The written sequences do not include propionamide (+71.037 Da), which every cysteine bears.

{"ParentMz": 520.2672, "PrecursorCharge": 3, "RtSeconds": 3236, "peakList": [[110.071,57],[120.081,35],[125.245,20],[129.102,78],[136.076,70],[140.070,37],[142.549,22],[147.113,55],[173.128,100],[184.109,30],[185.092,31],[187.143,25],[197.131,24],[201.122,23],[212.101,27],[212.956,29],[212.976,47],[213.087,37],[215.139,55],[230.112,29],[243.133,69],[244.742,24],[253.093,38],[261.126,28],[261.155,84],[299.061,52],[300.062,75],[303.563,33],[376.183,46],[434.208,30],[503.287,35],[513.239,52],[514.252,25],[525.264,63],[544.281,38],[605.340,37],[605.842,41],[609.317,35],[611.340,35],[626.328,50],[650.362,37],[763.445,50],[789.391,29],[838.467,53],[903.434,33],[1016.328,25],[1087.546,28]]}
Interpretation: QTLEALNYLHDNK (confidence 99%)
Mods: none; Elemental formula: C68H107N19O23; Error: +0.7 ppm; Cleavages seen: 9 of 12; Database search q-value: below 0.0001; Source protein: non-specific serine/threonine protein kinase (SLK, G3X696); Precursor neutral mass: 1557.780 Da; Order taken from the database: Q1-T2, L3-E4, A5-L6
Peak annotations: H immonium at 110.071, y1-H2O at 129.102, Y immonium at 136.076, y1 at 147.113, b2-H2O at 212.101, b2-NH3 at 213.087, b2 at 230.112, y2 at 261.155, y3 at 376.183, y4 at 513.239, b5-H2O at 525.264, y9²⁺ at 544.281, y5 at 626.328, y6 at 789.391, y7 at 903.434, y9 at 1087.546

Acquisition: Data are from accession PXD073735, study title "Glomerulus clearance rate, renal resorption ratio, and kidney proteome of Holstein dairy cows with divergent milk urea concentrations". organism=Bos taurus. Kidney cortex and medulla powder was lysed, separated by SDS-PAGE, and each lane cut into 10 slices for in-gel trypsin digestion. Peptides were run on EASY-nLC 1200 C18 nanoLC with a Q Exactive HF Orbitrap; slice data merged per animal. Conditions of this sample: strain: German Holstein; material: kidney cortex and medulla; medium: total mixed ration, 15% crude protein. Protease used: trypsin. Mass spectrometer: Q Exactive HF.